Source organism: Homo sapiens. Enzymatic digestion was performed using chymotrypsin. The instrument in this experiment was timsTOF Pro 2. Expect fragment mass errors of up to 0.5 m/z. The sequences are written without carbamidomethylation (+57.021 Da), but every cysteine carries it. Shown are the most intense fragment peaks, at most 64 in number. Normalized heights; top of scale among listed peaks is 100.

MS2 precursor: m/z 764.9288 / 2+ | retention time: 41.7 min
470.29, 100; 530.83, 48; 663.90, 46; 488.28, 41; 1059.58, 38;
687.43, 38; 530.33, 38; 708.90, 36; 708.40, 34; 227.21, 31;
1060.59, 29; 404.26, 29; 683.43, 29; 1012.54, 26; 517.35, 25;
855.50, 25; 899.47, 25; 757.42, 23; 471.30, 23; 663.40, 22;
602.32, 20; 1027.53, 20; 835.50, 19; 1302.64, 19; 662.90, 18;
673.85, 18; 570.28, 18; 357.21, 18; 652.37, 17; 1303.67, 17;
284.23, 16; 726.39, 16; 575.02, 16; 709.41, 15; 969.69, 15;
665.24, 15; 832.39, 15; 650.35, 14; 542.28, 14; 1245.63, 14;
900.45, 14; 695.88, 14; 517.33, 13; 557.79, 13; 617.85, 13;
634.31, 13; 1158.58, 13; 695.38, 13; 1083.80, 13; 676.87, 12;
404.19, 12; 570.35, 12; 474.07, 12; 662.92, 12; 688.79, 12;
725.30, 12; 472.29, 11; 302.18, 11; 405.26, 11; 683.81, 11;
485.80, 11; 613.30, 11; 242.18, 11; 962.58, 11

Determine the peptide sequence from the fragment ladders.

The uncharged mass of the precursor at m/z 764.9288 (2+) is 1527.843 Da.

The y series is read from the C-terminus and starts from water plus a proton (19.018):
y? 404.26: +385.24 = a stretch that the mass alone does not identify
y? 517.35: +113.09 = L/I
y? 687.43: +170.08 = a mass that would fit A + V, or G + L/I
y? 962.58: +275.15 = a mass that would fit C(+57.02) + D, or F + K/Q, or K/Q + M(+15.99)
y? 1059.58: +97.00 = P
y? 1245.63: +186.05 = a mass that would fit W, or A + D, or E + G, or S + V
y? 1302.64: +57.01 = G
From the last y ion to the intact peptide (MH+): 226.21 = a mass that would fit E + P, or L/I + L/I

Series: b; read from: N-terminus; start: a proton (1.007):
b2 227.21: +226.20 = a mass that would fit E + P, or L/I + L/I
b3 284.23: +57.02 = G
b? 470.29: +186.06 = a mass that would fit W, or A + D, or E + G, or S + V
b? 695.38: +225.09 = a mass that would fit K/Q + P
b? 899.47: +204.09 = a mass that would fit F + G, or G + M(+15.99)
b? 1012.54: +113.07 = L/I

Across the two ladders, b 695.38 to the complement of y 962.58: 128.10 = K/Q
Across the two ladders, b 695.38 to the complement of y 687.43: 147.05 = F
Across the two ladders, b 899.47 to the complement of y 687.43: 57.04 = G

Sequence with mass gaps: {226.20}G{186.06}P(K/Q)FGLL{385.24}. L stands for leucine or isoleucine, which have the same mass.

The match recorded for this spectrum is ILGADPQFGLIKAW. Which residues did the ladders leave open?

226.20 = IL (calculated 226.168)
186.06 = AD (calculated 186.064)
385.24 = KAW (calculated 385.211)
Total: 1527.845 Da calculated, 1527.843 Da from the precursor.

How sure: confident
Explained peaks:
m/z 227.21: b2
m/z 284.23: b3
m/z 404.26: y3
m/z 405.26: y3 isotope
m/z 470.29: b5
m/z 471.30: b5 isotope
m/z 517.35: y4
m/z 530.33: y9++
m/z 687.43: y6
m/z 695.38: b7
m/z 708.40: y13++
m/z 899.47: b9
m/z 900.45: b9 isotope
m/z 962.58: y8
m/z 1012.54: b10
m/z 1059.58: y9
m/z 1060.59: y9 isotope
m/z 1245.63: y11
m/z 1302.64: y12
m/z 1303.67: y12 isotope